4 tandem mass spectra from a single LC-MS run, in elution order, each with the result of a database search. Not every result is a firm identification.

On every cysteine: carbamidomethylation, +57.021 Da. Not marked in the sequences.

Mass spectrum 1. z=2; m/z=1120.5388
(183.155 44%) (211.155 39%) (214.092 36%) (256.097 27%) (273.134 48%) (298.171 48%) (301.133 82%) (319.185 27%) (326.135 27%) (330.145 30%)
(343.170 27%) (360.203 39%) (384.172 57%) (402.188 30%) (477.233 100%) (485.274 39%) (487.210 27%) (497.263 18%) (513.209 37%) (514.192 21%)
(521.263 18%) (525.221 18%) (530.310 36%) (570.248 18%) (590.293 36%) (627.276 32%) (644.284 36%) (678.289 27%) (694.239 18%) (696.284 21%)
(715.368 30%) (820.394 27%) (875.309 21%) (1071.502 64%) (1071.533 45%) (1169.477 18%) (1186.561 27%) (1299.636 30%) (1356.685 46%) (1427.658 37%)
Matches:
* PISGSAVNSAGIDNNQANAVQGR (probable)
Mass error: -13.9 ppm
Precursor neutral mass: 2239.063 Da
Interpreted peaks:
(183.155 44%)(a2+) (211.155 39%)(?) (214.092 36%)(?) (256.097 27%)(?) (273.134 48%)(?) (298.171 48%)(b3+) (301.133 82%)(?) (319.185 27%)(?) (326.135 27%)(?) (330.145 30%)(int. NSAG)
(343.170 27%)(y3-NH3+) (360.203 39%)(y3+) (384.172 57%)(?) (402.188 30%)(?) (477.233 100%)(?) (485.274 39%)(?) (487.210 27%)(?) (497.263 18%)(?) (513.209 37%)(?) (514.192 21%)(?)
(521.263 18%)(?) (525.221 18%)(?) (530.310 36%)(y5+) (570.248 18%)(?) (590.293 36%)(?) (627.276 32%)(?) (644.284 36%)(?) (678.289 27%)(?) (694.239 18%)(?) (696.284 21%)(?)
(715.368 30%)(y7+) (820.394 27%)(?) (875.309 21%)(?) (1071.502 64%)(?) (1071.533 45%)(y10+) (1169.477 18%)(?) (1186.561 27%)(y11+) (1299.636 30%)(y12+) (1356.685 46%)(y13+) (1427.658 37%)(y14+)

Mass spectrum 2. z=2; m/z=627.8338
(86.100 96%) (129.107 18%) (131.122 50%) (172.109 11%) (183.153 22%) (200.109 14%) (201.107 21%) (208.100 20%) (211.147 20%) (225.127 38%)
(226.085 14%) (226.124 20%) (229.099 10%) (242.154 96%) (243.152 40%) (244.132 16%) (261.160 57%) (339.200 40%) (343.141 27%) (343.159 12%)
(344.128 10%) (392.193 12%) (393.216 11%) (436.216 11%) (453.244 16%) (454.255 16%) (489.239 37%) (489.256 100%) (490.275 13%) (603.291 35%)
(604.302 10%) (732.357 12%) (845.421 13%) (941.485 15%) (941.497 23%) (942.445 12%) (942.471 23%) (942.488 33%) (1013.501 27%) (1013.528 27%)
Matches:
* IQAPLQ(deam)NPMNK (favoured)
* IQAPLQN(deam)PMNK (outside chance)
Same sequence; the site is what is uncertain.
Precursor neutral mass: 1253.653 Da
Interpreted peaks for the leading candidate:
(86.100 96%)(?) (129.107 18%)(?) (131.122 50%)(?) (172.109 11%)(?) (183.153 22%)(int. PL-CO) (200.109 14%)(?) (201.107 21%)(int. PM-CO) (208.100 20%)(?) (211.147 20%)(int. PL) (225.127 38%)(b2-NH3+)
(226.085 14%)(?) (226.124 20%)(?) (229.099 10%)(int. PM) (242.154 96%)(b2+) (243.152 40%)(?) (244.132 16%)(y2-NH3+) (261.160 57%)(y2+) (339.200 40%)(?) (343.141 27%)(int. NPM) (343.159 12%)(?)
(344.128 10%)(?) (392.193 12%)(y3+) (393.216 11%)(b4-NH3+) (436.216 11%)(?) (453.244 16%)(?) (454.255 16%)(?) (489.239 37%)(?) (489.256 100%)(y4+) (490.275 13%)(?) (603.291 35%)(y5+)
(604.302 10%)(y5+ M+1) (732.357 12%)(y6+) (845.421 13%)(y7+) (941.485 15%)(?) (941.497 23%)(?) (942.445 12%)(?) (942.471 23%)(y8+) (942.488 33%)(?) (1013.501 27%)(y9+) (1013.528 27%)(?)

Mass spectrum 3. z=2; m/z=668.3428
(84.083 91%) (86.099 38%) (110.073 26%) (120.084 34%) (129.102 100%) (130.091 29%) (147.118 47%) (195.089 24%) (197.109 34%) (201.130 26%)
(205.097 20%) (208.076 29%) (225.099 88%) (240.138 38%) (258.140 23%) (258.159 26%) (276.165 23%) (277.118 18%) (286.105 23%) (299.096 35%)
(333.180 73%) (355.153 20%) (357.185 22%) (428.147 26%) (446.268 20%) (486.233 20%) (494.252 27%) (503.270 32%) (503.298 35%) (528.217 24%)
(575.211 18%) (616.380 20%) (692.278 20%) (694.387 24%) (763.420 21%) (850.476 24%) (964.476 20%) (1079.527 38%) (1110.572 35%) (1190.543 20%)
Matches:
* KQDNSFLGVAEK (secure)
Mass error: -9.0 ppm
Precursor neutral mass: 1334.671 Da
Interpreted peaks:
(84.083 91%)(K-NH3 immonium) (86.099 38%)(L/I immonium) (110.073 26%)(?) (120.084 34%)(F immonium) (129.102 100%)(y1-H2O+) (130.091 29%)(y1-NH3+) (147.118 47%)(y1+) (195.089 24%)(?) (197.109 34%)(?) (201.130 26%)(?)
(205.097 20%)(?) (208.076 29%)(?) (225.099 88%)(?) (240.138 38%)(b2-NH3+) (258.140 23%)(y2-H2O+) (258.159 26%)(?) (276.165 23%)(y2+) (277.118 18%)(?) (286.105 23%)(?) (299.096 35%)(?)
(333.180 73%)(?) (355.153 20%)(b3-NH3+) (357.185 22%)(int. GVAE) (428.147 26%)(?) (446.268 20%)(y4+) (486.233 20%)(b4+) (494.252 27%)(?) (503.270 32%)(y5+) (503.298 35%)(?) (528.217 24%)(?)
(575.211 18%)(?) (616.380 20%)(y6+) (692.278 20%)(?) (694.387 24%)(?) (763.420 21%)(y7+) (850.476 24%)(y8+) (964.476 20%)(y9+) (1079.527 38%)(y10+) (1110.572 35%)(?) (1190.543 20%)(y11-NH3+)

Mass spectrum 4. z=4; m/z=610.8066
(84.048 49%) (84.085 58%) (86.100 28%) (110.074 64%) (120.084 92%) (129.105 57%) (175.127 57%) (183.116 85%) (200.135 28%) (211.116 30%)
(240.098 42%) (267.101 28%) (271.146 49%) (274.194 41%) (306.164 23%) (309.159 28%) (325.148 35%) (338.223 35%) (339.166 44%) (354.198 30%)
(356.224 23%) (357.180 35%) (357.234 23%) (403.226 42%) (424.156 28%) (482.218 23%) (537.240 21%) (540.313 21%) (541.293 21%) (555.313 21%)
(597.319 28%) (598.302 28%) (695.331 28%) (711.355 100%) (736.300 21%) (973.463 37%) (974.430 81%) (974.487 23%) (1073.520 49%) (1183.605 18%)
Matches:
* GGKIEQVDGKEVQVFDNGHEVR (probable)
Mass error: -6.9 ppm
Precursor neutral mass: 2439.197 Da
Interpreted peaks:
(84.048 49%)(?) (84.085 58%)(?) (86.100 28%)(?) (110.074 64%)(H immonium) (120.084 92%)(?) (129.105 57%)(?) (175.127 57%)(?) (183.116 85%)(?) (200.135 28%)(?) (211.116 30%)(?)
(240.098 42%)(?) (267.101 28%)(?) (271.146 49%)(?) (274.194 41%)(y2+) (306.164 23%)(?) (309.159 28%)(?) (325.148 35%)(y8+++) (338.223 35%)(b4-H2O+) (339.166 44%)(int. EQV-H2O) (354.198 30%)(?)
(356.224 23%)(b4+) (357.180 35%)(int. EQV) (357.234 23%)(?) (403.226 42%)(y3+) (424.156 28%)(int. DNGH) (482.218 23%)(?) (537.240 21%)(?) (540.313 21%)(?) (541.293 21%)(?) (555.313 21%)(?)
(597.319 28%)(y5+) (598.302 28%)(?) (695.331 28%)(?) (711.355 100%)(y6+) (736.300 21%)(?) (973.463 37%)(y8+) (974.430 81%)(?) (974.487 23%)(?) (1073.520 49%)(?) (1183.605 18%)(y21-NH3++)

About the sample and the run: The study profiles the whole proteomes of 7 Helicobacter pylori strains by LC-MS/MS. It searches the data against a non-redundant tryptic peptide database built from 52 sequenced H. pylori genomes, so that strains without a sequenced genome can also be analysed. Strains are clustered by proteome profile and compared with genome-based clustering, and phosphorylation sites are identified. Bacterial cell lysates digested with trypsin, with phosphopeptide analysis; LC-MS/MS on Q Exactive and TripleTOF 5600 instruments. The sample: organism: Helicobacter pylori. Proteolytic enzyme: trypsin.